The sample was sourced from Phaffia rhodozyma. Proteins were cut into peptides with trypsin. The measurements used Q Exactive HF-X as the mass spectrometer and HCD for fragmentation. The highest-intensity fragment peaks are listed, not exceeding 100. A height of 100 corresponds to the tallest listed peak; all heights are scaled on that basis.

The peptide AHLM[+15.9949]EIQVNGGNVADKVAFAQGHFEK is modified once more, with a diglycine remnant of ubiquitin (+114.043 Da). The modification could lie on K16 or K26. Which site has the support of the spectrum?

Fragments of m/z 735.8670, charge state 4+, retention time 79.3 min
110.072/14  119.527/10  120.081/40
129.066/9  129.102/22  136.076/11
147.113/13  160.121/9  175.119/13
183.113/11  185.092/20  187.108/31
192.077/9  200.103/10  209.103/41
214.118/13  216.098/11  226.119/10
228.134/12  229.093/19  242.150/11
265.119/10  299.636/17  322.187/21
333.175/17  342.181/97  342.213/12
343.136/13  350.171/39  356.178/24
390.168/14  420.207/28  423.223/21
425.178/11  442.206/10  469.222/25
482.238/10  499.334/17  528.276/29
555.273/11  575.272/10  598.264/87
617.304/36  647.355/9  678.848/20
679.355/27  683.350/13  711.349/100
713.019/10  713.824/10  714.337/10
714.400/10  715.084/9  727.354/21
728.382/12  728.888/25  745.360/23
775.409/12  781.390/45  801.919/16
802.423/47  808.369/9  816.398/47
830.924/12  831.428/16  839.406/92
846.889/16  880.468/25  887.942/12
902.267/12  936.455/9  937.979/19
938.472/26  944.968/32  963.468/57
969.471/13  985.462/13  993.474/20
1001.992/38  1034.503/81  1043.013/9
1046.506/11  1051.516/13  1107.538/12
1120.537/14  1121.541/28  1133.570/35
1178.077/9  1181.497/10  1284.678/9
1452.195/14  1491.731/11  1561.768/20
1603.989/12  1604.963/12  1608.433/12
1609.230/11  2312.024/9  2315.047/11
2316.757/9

Site = K16; peptide = AHLM[+15.9949]EIQVNGGNVADK[+114.0429]VAFAQGHFEK. The assignment to K16 agrees with y5 at 617.304, y7 at 816.398 and y8 at 963.468, while the assignment to K26 does not.

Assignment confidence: 0.99
Peak labels:
m/z 711.349: b6
m/z 839.406: b7
m/z 598.264: b5
m/z 1034.503: y9
m/z 963.468: y8
m/z 816.398: y7
m/z 781.390: y13++
m/z 209.103: b2
m/z 120.081: Imm-F
m/z 1001.992: y18++
m/z 617.304: y5
m/z 1133.570: y10
m/z 944.968: y17++
m/z 528.276: int. VADK[+114.0429]
m/z 420.207: b7++
m/z 679.355: y11-H2O++
m/z 938.472: b8
m/z 469.222: b4
m/z 356.178: b6++
m/z 745.360: y6
m/z 129.102: y1-H2O
m/z 423.223: y3
m/z 322.187: b3
m/z 727.354: y6-H2O
m/z 993.474: y18-NH3++
m/z 1561.768: y13
m/z 229.093: int. NGG
m/z 299.636: b5++
m/z 831.428: y14++ iso1
m/z 110.072: Imm-H
m/z 390.168: int. LM[+15.9949]E
m/z 683.350: a6
m/z 343.136: int. NGGN
m/z 147.113: y1
m/z 214.118: int. VN
m/z 1051.516: y19++
m/z 887.942: y15++
m/z 342.213: int. K[+114.0429]V
m/z 228.134: int. QV
m/z 775.409: b7-CH4SO
m/z 830.924: y14++
m/z 242.150: int. IQ
m/z 555.273: b10++
m/z 200.103: int. AQ
m/z 482.238: y8++
m/z 575.272: b11-NH3++
m/z 936.455: y17-NH3++
m/z 1043.013: y19-NH3++